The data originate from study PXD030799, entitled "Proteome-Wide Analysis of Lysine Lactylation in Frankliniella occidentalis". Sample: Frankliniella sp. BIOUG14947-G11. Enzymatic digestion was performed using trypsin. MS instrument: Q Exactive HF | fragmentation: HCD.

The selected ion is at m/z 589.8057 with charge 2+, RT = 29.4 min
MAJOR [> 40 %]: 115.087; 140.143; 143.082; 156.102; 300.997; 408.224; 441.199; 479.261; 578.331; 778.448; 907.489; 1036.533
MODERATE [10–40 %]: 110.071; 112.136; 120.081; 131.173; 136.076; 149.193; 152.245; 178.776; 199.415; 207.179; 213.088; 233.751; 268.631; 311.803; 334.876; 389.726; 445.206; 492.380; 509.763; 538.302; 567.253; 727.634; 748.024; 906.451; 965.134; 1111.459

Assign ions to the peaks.
115.087 = a2, 120.081 = immonium F, 143.082 = b2, 389.726 = y7(2+), 408.224 = y4, 479.261 = y5, 509.763 = y9-H2O(2+), 578.331 = y6, 778.448 = y7, 907.489 = y8, 1036.533 = y9

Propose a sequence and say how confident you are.
AAEEK(lac)VAGGFK 0.90

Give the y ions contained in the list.
y4, y5, y6, y7, y8 and y9.

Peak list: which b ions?
b2.